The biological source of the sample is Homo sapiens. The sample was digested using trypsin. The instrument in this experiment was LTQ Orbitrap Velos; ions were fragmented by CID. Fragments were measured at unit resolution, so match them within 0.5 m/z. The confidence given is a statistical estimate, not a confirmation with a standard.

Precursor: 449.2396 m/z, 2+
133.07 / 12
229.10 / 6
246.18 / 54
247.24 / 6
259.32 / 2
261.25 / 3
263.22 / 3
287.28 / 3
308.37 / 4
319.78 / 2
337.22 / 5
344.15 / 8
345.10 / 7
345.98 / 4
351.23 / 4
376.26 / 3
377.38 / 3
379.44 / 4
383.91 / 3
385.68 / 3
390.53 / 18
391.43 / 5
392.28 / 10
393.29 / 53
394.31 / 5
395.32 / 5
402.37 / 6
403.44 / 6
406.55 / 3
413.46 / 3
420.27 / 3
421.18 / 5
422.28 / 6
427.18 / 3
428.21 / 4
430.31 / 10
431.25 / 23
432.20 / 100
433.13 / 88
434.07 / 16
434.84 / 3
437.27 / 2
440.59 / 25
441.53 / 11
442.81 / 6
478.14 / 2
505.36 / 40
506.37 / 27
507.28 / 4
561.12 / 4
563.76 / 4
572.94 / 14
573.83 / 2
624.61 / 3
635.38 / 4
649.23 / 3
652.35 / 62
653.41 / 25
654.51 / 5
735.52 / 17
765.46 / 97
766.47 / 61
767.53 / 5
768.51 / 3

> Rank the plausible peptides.
YVELFLN
Chance of being right: 95%

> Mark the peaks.
m/z 133.07: y1
m/z 246.18: y2
m/z 263.22: b2
m/z 376.26: y3-NH3
m/z 392.28: b3
m/z 393.29: y3
m/z 394.31: y3 M+1
m/z 440.59: precursor-H2O^2
m/z 505.36: b4
m/z 506.37: y4
m/z 507.28: y4 M+1
m/z 635.38: y5
m/z 652.35: b5
m/z 653.41: b5 M+1
m/z 765.46: b6
m/z 766.47: b6 M+1